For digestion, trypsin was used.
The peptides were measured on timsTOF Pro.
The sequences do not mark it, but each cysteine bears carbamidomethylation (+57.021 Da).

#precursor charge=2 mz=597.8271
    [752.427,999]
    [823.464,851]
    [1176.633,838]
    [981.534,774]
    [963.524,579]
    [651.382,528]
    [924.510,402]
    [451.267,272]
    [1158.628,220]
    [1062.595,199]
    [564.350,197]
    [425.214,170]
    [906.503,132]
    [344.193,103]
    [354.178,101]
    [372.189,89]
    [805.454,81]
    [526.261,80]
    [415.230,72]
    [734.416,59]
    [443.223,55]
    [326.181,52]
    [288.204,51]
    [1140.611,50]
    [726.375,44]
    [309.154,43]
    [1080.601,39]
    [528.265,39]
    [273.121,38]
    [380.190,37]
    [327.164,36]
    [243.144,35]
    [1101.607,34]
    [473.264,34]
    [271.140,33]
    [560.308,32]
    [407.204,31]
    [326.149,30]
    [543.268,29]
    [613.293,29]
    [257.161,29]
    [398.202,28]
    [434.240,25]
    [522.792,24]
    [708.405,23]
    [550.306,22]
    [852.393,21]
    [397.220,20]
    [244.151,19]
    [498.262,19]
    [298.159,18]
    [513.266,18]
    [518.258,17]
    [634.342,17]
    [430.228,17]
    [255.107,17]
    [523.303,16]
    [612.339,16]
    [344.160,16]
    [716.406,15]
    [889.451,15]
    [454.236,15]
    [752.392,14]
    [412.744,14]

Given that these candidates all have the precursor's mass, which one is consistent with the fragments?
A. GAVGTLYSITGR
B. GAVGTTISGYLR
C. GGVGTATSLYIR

C fits best.

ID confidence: 0.99
Assigned peaks: [(243.144, "a(4)"), (271.140, "b(4)"), (288.204, "y(2)"), (344.193, "a(5)"), (354.178, "b(5)-H2O"), (372.189, "b(5)"), (415.230, "a(6)"), (425.214, "b(6)-H2O"), (434.240, "y(3)-NH3"), (443.223, "b(6)"), (451.267, "y(3)"), (526.261, "b(7)-H2O"), (560.308, "y(11)-H2O++"), (564.350, "y(4)"), (613.293, "b(8)-H2O"), (651.382, "y(5)"), (726.375, "b(9)-H2O"), (734.416, "y(6)-H2O"), (752.427, "y(6)"), (805.454, "y(7)-H2O"), (823.464, "y(7)"), (889.451, "b(10)-H2O"), (906.503, "y(8)-H2O"), (924.510, "y(8)"), (963.524, "y(9)-H2O"), (981.534, "y(9)"), (1062.595, "y(10)-H2O"), (1080.601, "y(10)")]